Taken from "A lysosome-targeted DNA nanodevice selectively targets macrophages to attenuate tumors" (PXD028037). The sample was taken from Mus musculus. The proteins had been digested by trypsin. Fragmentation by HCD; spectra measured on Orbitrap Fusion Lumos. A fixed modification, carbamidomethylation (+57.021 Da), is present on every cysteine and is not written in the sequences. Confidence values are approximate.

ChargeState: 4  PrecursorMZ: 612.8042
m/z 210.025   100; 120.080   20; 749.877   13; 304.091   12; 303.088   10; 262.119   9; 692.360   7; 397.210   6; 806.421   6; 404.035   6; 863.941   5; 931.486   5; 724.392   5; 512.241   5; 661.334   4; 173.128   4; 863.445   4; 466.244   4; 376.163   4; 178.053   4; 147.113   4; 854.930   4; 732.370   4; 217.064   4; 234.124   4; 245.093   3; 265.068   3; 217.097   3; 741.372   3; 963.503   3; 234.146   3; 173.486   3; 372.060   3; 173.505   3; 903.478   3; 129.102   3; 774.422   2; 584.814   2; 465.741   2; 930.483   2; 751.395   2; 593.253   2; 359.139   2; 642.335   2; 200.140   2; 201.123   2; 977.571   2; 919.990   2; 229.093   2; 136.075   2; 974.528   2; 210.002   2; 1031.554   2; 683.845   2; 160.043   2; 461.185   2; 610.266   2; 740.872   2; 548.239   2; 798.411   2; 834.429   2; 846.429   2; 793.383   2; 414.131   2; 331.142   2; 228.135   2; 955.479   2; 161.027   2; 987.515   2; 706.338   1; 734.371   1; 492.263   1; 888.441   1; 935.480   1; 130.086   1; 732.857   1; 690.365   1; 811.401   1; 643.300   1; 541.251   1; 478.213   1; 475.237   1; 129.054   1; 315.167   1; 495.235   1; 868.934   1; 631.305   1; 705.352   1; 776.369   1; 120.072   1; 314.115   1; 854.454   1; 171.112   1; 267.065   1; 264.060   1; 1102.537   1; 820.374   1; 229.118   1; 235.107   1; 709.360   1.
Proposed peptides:
1. FNNFSLNLN(deam)TNHGHILVDYSK 90%
2. FNNFSLNLNTN(deam)HGHILVDYSK 5%
The fragments leave the site open.
PTMs: deamidation on N9
Formula: C110H162N30O34
Theoretical neutral mass: 2447.1870 Da
Precursor error: +0.3 ppm
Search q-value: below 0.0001
Order not shown by the fragments: F1-N2, T10-N11, H14-I15, L16-V17
Fragment ions, assuming the first:
  120.08 immonium F
  749.88 y13^2
  262.12 b2
  692.36 y12^2
  397.21 y3
  806.42 y14^2
  863.94 y15^2 iso1
  724.39 y6
  512.24 y4
  863.45 y15^2
  376.16 b3
  147.11 y1
  854.93 y15-NH3^2
  234.12 a2
  245.09 b2-NH3
  741.37 y13-NH3^2
  963.50 y17^2
  234.15 y2
  129.10 y1-H2O
  584.81 y10^2
  359.14 b3-NH3
  919.99 y16^2
  136.08 immonium Y
  974.53 y8
  1031.55 y9
  683.85 y12-NH3^2
  610.27 b5
  740.87 y13-H2O^2
  706.34 b6-NH3
  130.09 y1-NH3
  315.17 internal SLN
  705.35 b6-H2O
  820.37 b7-NH3